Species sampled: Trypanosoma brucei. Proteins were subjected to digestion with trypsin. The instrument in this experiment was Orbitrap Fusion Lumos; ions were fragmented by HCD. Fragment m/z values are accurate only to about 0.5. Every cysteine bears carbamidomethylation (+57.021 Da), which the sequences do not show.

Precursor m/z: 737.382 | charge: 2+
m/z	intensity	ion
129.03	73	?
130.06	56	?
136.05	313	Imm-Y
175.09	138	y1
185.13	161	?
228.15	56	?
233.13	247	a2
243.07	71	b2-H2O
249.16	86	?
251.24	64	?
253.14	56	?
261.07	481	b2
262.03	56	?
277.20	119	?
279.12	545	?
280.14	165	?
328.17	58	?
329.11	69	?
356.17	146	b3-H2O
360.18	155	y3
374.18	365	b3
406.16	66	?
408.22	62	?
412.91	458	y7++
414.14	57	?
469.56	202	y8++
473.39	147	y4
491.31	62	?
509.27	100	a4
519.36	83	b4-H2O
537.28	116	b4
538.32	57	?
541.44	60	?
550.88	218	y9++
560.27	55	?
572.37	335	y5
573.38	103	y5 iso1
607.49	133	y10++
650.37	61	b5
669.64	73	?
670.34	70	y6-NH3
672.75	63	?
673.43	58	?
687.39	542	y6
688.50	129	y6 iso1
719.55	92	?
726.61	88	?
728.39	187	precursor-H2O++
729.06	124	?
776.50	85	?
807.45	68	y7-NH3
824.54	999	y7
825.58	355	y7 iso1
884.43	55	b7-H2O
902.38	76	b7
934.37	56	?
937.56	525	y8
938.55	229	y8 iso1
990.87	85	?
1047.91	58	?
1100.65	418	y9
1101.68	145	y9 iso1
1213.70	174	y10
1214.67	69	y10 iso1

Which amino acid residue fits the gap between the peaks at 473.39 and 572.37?
The match is valine (V): gap 98.98, residue mass 99.07.

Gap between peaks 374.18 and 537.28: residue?
They sit 163.10 apart, and that matches tyrosine (Y) (residue mass 163.06).

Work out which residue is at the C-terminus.
Arginine [R].

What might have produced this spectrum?
  EMLYLHDVIANR: 99%

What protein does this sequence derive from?
Uncharacterized protein (Tb08.5H5.480, Q57UJ2), residues 521 to 532.

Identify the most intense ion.
The signal at m/z 824.54 corresponds to y7, namely the last 7 residues (HDVIANR), charge 1+.

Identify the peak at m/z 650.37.
Ion: b5. m/z: 650.37. Corresponds to the first 5 residues (EMLYL), charge 1+.

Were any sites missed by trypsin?
Missed cleavages: none.